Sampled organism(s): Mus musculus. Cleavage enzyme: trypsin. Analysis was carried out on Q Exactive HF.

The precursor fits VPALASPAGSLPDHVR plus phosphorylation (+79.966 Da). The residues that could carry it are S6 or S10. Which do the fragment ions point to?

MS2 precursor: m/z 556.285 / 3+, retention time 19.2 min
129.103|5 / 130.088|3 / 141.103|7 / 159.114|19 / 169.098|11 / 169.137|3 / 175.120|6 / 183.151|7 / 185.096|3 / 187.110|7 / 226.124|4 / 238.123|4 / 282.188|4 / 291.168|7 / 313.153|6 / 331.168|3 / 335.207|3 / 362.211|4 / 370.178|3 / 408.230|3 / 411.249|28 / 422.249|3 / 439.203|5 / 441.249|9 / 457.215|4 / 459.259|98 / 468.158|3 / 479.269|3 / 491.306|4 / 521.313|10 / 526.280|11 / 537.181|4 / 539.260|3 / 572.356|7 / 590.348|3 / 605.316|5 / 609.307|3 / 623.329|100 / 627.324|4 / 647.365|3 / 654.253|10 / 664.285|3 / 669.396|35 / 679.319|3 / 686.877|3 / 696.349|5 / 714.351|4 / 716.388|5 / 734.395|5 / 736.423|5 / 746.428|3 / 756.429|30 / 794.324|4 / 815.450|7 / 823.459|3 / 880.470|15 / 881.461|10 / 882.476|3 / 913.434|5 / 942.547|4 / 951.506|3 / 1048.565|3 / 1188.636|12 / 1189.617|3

Localized to S6: VPALAS[+79.9663]PAGSLPDHVR. On the basis of y8+ at 880.470, y9+ at 951.506 and y10+ at 1048.565, the site that fits is S6, not S10.

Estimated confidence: 99%
Ion assignments:
  169.14 a2+
  175.12 y1+
  313.15 PAGS internal
  411.25 y3+
  521.31 b6-H3PO4+
  526.28 y4+
  605.32 y5-H2O+
  623.33 y5+
  686.88 y14-H3PO4++
  736.42 y6+
  746.43 b9-H3PO4+
  880.47 y8+
  913.43 b10-H2O+
  951.51 y9+
  1048.57 y10+